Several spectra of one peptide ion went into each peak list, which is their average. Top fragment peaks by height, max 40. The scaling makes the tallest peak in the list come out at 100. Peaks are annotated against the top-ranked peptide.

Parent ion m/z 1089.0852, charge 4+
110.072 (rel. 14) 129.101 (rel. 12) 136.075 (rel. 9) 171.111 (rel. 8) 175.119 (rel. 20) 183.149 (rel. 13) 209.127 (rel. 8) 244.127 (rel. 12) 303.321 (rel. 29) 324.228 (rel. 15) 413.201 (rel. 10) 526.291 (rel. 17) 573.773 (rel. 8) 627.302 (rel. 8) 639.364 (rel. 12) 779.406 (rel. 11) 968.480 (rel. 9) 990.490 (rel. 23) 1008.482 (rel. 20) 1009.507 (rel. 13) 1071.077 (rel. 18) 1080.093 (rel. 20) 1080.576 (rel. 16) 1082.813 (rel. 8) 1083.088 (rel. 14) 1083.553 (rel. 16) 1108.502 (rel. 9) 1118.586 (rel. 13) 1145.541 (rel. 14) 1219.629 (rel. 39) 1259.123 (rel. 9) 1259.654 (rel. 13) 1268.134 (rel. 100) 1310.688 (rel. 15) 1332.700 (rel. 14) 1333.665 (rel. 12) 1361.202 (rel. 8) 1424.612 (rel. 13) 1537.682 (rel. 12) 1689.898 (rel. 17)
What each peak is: 136.075 Imm-Y, 175.119 y1, 244.127 internal TAA, 324.228 internal PIL, 968.480 y16 2+, 1083.088 y19 2+, 1118.586 y20 2+, 1219.629 y22 2+, 1259.123 y23-H2O 2+, 1259.654 y23-NH3 2+, 1268.134 y23 2+
ID: SLEGLSPTN[Deamidated]KPSVPILAIPTTAGTAAEVTINYVITDEEKRR
How sure: low

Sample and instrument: The sample is from Escherichia coli. Fragmentation by HCD.